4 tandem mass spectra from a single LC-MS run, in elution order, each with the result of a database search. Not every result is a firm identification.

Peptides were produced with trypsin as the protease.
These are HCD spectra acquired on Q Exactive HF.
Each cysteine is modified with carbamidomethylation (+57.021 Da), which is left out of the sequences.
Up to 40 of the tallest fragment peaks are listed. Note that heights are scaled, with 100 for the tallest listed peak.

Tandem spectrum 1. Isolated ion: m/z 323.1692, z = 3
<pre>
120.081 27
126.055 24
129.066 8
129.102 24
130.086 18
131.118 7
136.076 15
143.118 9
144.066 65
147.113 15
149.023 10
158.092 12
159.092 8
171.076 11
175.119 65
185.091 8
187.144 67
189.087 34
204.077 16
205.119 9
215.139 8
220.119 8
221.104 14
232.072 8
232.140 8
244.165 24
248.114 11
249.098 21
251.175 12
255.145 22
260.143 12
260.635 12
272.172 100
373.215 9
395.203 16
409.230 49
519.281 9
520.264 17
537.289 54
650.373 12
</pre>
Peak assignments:
- y1, 175.12
- y2, 272.17
- y3, 409.23
- y3 2+, 205.12
- y4, 537.29
- y5, 650.37
- y1-NH3, 158.09
- y2-NH3, 255.15
- y4-H2O, 519.28
- y4-NH3, 520.26
- y4-NH3 2+, 260.64
- a2, 189.09
- int(TL-CO), 187.14
- int(TL), 215.14
Top candidate: DTTLQHPR (high)

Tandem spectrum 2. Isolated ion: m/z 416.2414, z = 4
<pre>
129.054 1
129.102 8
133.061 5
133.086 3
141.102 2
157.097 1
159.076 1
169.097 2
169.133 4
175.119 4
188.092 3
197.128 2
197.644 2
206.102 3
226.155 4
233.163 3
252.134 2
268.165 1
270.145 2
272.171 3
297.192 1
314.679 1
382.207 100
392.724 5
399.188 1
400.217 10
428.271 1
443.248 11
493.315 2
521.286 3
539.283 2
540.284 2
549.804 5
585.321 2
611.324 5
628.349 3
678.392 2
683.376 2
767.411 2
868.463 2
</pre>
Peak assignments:
- y1, 175.12
- y2, 272.17
- y3, 428.27
- y5, 628.35
- y5 2+, 314.68
- y7 2+, 392.72
- y8 2+, 443.25
- y11 2+, 549.80
- y12 2+, 585.32
- y14 2+, 683.38
- b2, 169.10
- b3, 297.19
- b5, 493.32
- b8, 678.39
- y4-NH3, 540.28
- y5-NH3, 611.32
- y7-NH3, 767.41
- y8-NH3, 868.46
- a2, 141.10
- int(PVA), 268.17
- int(PVAGG), 382.21
Top candidate: APKPVAGGVTGVAERPR (high)

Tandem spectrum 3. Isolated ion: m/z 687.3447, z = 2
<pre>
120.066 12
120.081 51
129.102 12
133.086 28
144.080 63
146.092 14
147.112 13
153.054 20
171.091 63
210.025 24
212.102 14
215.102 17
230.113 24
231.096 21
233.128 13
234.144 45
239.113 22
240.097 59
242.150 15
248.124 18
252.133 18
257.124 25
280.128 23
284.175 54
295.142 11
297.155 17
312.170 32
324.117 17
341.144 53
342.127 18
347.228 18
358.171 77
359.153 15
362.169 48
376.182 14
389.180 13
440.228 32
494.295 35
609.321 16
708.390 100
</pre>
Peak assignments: none made
Top candidate: unassigned

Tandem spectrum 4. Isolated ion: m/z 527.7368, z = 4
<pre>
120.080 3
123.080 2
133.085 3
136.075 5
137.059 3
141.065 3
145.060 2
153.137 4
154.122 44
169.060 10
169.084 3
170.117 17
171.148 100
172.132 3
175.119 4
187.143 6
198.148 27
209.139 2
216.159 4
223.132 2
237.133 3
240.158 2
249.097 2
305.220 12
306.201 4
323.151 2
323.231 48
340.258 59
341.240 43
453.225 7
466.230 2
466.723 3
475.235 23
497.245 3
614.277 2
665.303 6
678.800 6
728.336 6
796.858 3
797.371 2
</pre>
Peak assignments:
- y1, 175.12
- y3, 453.23
- y5, 665.30
- y7 2+, 475.24
- y9 2+, 614.28
- y10 2+, 678.80
- y11 2+, 728.34
- y12 2+, 796.86
- y7-H2O 2+, 466.23
- y7-NH3 2+, 466.72
- b2-H2O, 169.06
- F immonium, 120.08
- Y immonium, 136.08
Top candidate: EGGSGQHVEYDQRPDMFR (fairly high)